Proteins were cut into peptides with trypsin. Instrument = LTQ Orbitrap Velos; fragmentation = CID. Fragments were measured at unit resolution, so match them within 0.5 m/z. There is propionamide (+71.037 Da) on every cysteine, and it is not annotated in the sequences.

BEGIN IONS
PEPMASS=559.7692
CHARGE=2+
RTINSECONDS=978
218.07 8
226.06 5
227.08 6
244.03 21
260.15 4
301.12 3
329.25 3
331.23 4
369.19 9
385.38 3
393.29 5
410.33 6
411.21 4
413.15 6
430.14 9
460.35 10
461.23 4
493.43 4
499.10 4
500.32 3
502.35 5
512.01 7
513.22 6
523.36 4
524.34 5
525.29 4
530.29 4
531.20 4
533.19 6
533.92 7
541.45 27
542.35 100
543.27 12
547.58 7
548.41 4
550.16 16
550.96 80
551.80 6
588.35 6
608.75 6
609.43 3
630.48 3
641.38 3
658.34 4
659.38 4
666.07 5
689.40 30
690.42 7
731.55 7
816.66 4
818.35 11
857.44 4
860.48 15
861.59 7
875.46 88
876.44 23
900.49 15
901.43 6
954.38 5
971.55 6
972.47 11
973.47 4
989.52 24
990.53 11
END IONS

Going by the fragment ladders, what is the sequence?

The 2+ precursor ion, m/z 559.7692, has neutral mass 1117.524 Da.

y ladder as read from the C-terminus, with water plus a proton (19.018) as the base:
y2 260.15: +241.13 = a gap, perhaps K/Q + L/I
y3 331.23: +71.08 = A
y4 460.35: +129.12 = E
y5 588.35: +128.00 = K/Q
y6 689.40: +101.05 = T
y7 818.35: +128.95 = E
y8 875.46: +57.11 = G
How far from the last y ion to MH+? 243.07 = a gap, perhaps D + K/Q, or E + N, or G + W, or R + S

b ladder as read from the N-terminus, with a proton (1.007) as the base:
b2 244.03: +243.02 = a gap, perhaps D + K/Q, or E + N, or G + W, or R + S
b3 301.12: +57.09 = G
b4 430.14: +129.02 = E
b6 659.38: +229.24 = a gap, perhaps D + N, or K/Q + T
b 972.47: +313.09 = residues not identified by this step
End of the b ladder to MH+ - H2O: 128.05 = K/Q

Given the precursor mass, the b ion at 972.47 and the y ion at 260.15 break bonds that are 113.08 apart: L/I

What the steps support is (243.02 Da)GET(K/Q)EAL(K/Q); they leave the rest open. Read L as L or I.

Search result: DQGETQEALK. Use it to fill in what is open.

243.02 = DQ (calculated 243.086)
Whole peptide: calculated 1117.525 Da, measured 1117.524.

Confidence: confident
Assignments: {"875.46": "y8", "550.96": "prec-H2O++", "689.40": "y6", "876.44": "y8 M+1", "244.03": "b2", "972.47": "b9", "818.35": "y7", "460.35": "y4", "430.14": "b4", "690.42": "y6 M+1", "588.35": "y5", "227.08": "b2-NH3", "413.15": "b4-NH3", "226.06": "b2-H2O", "954.38": "b9-H2O", "857.44": "y8-H2O", "973.47": "b9 M+1", "331.23": "y3", "260.15": "y2", "461.23": "y4 M+1", "659.38": "b6", "301.12": "b3"}